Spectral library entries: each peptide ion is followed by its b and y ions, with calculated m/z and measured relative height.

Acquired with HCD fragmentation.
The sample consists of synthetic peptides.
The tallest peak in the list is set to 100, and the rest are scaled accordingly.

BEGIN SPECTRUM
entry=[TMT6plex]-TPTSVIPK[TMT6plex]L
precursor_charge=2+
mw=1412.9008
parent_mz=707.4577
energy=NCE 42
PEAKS
1) 331.218 45.0 "b(1)"
2) 489.360 5.0 "y(2)"
3) 529.318 4.0 "b(3)"
4) 586.413 100.0 "y(3)"
5) 616.350 19.0 "b(4)"
6) 641.910 2.0 "b(8)++"
7) 699.497 13.0 "y(4)"
8) 715.419 27.0 "b(5)"
9) 798.565 2.0 "y(5)"
10) 828.503 13.0 "b(6)"
11) 885.597 3.0 "y(6)"
12) 986.645 2.0 "y(7)"
13) 1083.698 6.0 "y(8)"
END SPECTRUM

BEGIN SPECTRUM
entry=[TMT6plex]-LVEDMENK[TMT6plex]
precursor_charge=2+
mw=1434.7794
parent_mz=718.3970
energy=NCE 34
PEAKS
1) 343.254 89.0 "b(1)"
2) 376.276 28.0 "y(1)"
3) 442.323 47.0 "b(2)"
4) 490.319 46.0 "y(2)"
5) 571.365 33.0 "b(3)"
6) 619.361 22.0 "y(3)"
7) 686.392 100.0 "b(4)"
8) 750.402 94.0 "y(4)"
9) 817.433 19.0 "b(5)"
10) 865.429 39.0 "y(5)"
11) 946.475 38.0 "b(6)"
12) 994.471 57.0 "y(6)"
13) 1060.518 23.0 "b(7)"
14) 1093.540 75.0 "y(7)"
END SPECTRUM

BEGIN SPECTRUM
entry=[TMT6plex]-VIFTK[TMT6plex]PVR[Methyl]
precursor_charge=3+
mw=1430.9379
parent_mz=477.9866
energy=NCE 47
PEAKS
1) 189.135 100.0 "y(1)"
2) 288.203 6.0 "y(2)"
3) 329.239 71.0 "b(1)"
4) 385.256 25.0 "y(3)"
5) 422.284 3.0 "y(5)++"
6) 442.323 55.0 "b(2)"
7) 495.819 7.0 "y(6)++"
8) 524.352 16.0 "b(5)++"
9) 552.361 12.0 "y(7)++"
10) 589.391 25.0 "b(3)"
11) 690.439 15.0 "b(4)"
12) 843.561 4.0 "y(5)"
13) 990.630 8.0 "y(6)"
14) 1103.714 8.0 "y(7)"
END SPECTRUM

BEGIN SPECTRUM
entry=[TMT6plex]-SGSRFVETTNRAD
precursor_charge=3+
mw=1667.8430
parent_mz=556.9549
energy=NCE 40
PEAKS
1) 134.045 25.3 "y(1)"
2) 205.082 19.7 "y(2)"
3) 288.640 1.4 "y(5)++"
4) 309.182 90.1 "b(4)++"
5) 317.202 12.7 "b(1)"
6) 361.183 11.3 "y(3)"
7) 374.224 18.3 "b(2)"
8) 382.716 14.1 "b(5)++"
9) 432.250 25.3 "b(6)++"
10) 461.256 38.0 "b(3)"
11) 475.226 21.1 "y(4)"
12) 496.772 77.4 "b(7)++"
13) 547.296 54.9 "b(8)++"
14) 576.274 40.8 "y(5)"
15) 597.819 35.2 "b(9)++"
16) 604.805 4.2 "y(10)++"
17) 648.321 4.2 "y(11)++"
18) 654.841 62.0 "b(10)++"
19) 676.831 14.1 "y(12)++"
20) 677.321 100.0 "y(6)"
21) 806.364 83.1 "y(7)"
22) 905.432 32.4 "y(8)"
23) 1052.501 28.2 "y(9)"
END SPECTRUM

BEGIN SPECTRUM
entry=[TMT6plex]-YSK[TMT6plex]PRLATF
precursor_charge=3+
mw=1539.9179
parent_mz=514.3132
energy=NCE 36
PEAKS
1) 166.086 39.1 "y(1)"
2) 267.134 29.9 "y(2)"
3) 393.234 11.5 "b(1)"
4) 419.265 100.0 "b(3)++"
5) 467.792 5.7 "b(4)++"
6) 480.266 5.7 "b(2)"
7) 531.337 10.3 "y(7)++"
8) 545.842 8.0 "b(5)++"
9) 574.853 26.4 "y(8)++"
10) 602.384 4.6 "b(6)++"
11) 637.903 3.4 "b(7)++"
12) 688.427 3.4 "b(8)++"
13) 704.409 18.4 "y(6)"
14) 1148.699 3.4 "y(8)"
END SPECTRUM

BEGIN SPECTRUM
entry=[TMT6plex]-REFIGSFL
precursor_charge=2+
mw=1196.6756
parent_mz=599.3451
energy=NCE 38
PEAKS
1) 132.102 28.0 "y(1)"
2) 279.170 66.0 "y(2)"
3) 386.271 14.0 "b(1)"
4) 388.237 15.0 "b(4)++"
5) 416.748 31.0 "b(5)++"
6) 460.264 100.0 "b(6)++"
7) 515.314 13.0 "b(2)"
8) 533.798 53.0 "b(7)++"
9) 662.382 13.0 "b(3)"
10) 775.466 9.0 "b(4)"
11) 832.488 22.0 "b(5)"
12) 919.520 40.0 "b(6)"
13) 1066.588 7.0 "b(7)"
END SPECTRUM

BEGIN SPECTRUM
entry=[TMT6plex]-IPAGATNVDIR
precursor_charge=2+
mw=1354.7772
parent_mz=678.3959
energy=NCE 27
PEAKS
1) 175.119 6.0 "y(1)"
2) 288.203 100.0 "y(2)"
3) 343.254 81.0 "b(1)"
4) 507.272 4.0 "y(10)++"
5) 511.344 1.0 "b(3)"
6) 639.403 1.0 "b(5)"
7) 1013.537 30.0 "y(10)"
8) 1068.589 19.0 "b(9)"
END SPECTRUM

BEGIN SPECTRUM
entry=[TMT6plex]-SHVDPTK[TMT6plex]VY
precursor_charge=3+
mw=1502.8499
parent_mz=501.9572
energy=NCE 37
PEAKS
1) 182.081 2.0 "y(1)"
2) 227.634 19.0 "b(2)++"
3) 277.168 5.0 "b(3)++"
4) 281.150 2.0 "y(2)"
5) 317.202 15.0 "b(1)"
6) 334.682 79.0 "b(4)++"
7) 383.208 1.0 "b(5)++"
8) 418.758 3.0 "y(5)++"
9) 454.261 100.0 "b(2)"
10) 553.330 9.0 "b(3)"
11) 612.361 2.0 "b(7)++"
12) 638.407 16.0 "y(3)"
13) 668.357 34.0 "b(4)"
14) 739.455 14.0 "y(4)"
15) 836.508 29.0 "y(5)"
16) 951.535 3.0 "y(6)"
END SPECTRUM

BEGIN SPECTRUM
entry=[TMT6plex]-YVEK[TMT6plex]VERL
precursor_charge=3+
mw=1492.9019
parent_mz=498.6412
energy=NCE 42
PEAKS
1) 132.102 7.0 "y(1)"
2) 288.203 34.0 "y(2)"
3) 393.234 39.0 "b(1)"
4) 417.246 5.0 "y(3)"
5) 437.290 7.0 "y(5)++"
6) 489.805 100.0 "b(4)++"
7) 492.302 34.0 "b(2)"
8) 501.811 6.0 "y(6)++"
9) 516.314 7.0 "y(4)"
10) 539.339 34.0 "b(5)++"
11) 551.345 14.0 "y(7)++"
12) 603.860 53.0 "b(6)++"
13) 621.345 29.0 "b(3)"
14) 1002.615 2.0 "y(6)"
15) 1101.683 3.0 "y(7)"
END SPECTRUM

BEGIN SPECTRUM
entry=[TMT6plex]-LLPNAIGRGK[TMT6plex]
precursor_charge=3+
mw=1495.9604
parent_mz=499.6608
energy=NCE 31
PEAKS
1) 323.714 6.7 "y(4)++"
2) 343.254 60.0 "b(1)"
3) 376.276 13.3 "y(1)"
4) 415.774 6.7 "y(6)++"
5) 433.297 66.7 "y(2)"
6) 456.338 80.0 "b(2)"
7) 521.322 100.0 "y(8)++"
8) 532.843 26.7 "b(8)++"
9) 577.864 66.7 "y(9)++"
10) 667.434 33.3 "b(4)"
11) 738.471 60.0 "b(5)"
12) 851.555 6.7 "b(6)"
13) 1041.637 6.7 "y(8)"
END SPECTRUM

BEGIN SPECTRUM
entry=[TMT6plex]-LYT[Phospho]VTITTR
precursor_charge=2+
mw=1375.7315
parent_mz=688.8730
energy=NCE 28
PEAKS
1) 175.119 36.0 "y(1)"
2) 276.167 10.0 "y(2)"
3) 343.254 49.0 "b(1)"
4) 377.214 36.0 "y(3)"
5) 490.298 22.0 "y(4)"
6) 506.318 24.0 "b(2)"
7) 591.346 39.0 "y(5)"
8) 687.332 5.0 "b(3)"
9) 690.414 100.0 "y(6)"
10) 786.400 3.0 "b(4)"
11) 871.428 3.0 "y(7)"
12) 887.448 4.0 "b(5)"
13) 1000.532 5.0 "b(6)"
14) 1034.492 5.0 "y(8)"
END SPECTRUM

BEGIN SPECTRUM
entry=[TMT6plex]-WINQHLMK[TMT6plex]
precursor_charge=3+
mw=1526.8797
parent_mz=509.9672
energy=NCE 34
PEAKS
1) 376.276 36.0 "y(1)"
2) 379.233 9.0 "y(4)++"
3) 416.250 22.0 "b(1)"
4) 454.751 17.0 "b(5)++"
5) 500.284 1.0 "y(6)++"
6) 507.316 100.0 "y(2)"
7) 511.293 4.0 "b(6)++"
8) 529.334 24.0 "b(2)"
9) 556.826 2.0 "y(7)++"
10) 620.400 64.0 "y(3)"
11) 643.377 42.0 "b(3)"
12) 757.459 11.0 "y(4)"
13) 771.435 68.0 "b(4)"
14) 908.494 5.0 "b(5)"
15) 1021.578 1.0 "b(6)"
END SPECTRUM

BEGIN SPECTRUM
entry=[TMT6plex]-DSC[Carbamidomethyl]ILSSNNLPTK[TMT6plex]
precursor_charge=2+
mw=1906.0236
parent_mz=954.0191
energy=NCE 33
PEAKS
1) 345.197 25.0 "b(1)"
2) 376.276 32.0 "y(1)"
3) 432.229 11.0 "b(2)"
4) 477.323 6.0 "y(2)"
5) 574.376 100.0 "y(3)"
6) 592.260 38.0 "b(3)"
7) 687.460 11.0 "y(4)"
8) 705.344 31.0 "b(4)"
9) 801.503 5.0 "y(5)"
10) 818.428 24.0 "b(5)"
11) 905.460 10.0 "b(6)"
12) 915.546 3.0 "y(6)"
13) 992.492 4.0 "b(7)"
14) 1002.578 5.0 "y(7)"
15) 1089.610 8.0 "y(8)"
16) 1106.535 7.0 "b(8)"
17) 1202.694 5.0 "y(9)"
18) 1220.578 17.0 "b(9)"
19) 1315.778 1.0 "y(10)"
20) 1333.662 10.0 "b(10)"
21) 1562.841 1.0 "y(12)"
END SPECTRUM

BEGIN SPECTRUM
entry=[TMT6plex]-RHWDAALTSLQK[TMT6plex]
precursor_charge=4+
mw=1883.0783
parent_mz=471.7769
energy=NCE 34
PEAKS
1) 252.671 5.0 "y(2)++"
2) 309.213 4.0 "y(3)++"
3) 355.208 1.0 "b(3)++"
4) 376.276 83.0 "y(1)"
5) 386.271 4.0 "b(1)"
6) 412.722 25.0 "b(4)++"
7) 448.240 17.0 "b(5)++"
8) 483.759 92.0 "b(6)++"
9) 504.334 100.0 "y(2)"
10) 540.301 54.0 "b(7)++"
11) 590.825 27.0 "b(8)++"
12) 634.341 38.0 "b(9)++"
13) 690.883 1.0 "b(10)++"
14) 704.450 3.0 "y(4)"
15) 824.436 1.0 "b(4)"
16) 966.511 4.0 "b(6)"
17) 1079.595 1.0 "b(7)"
END SPECTRUM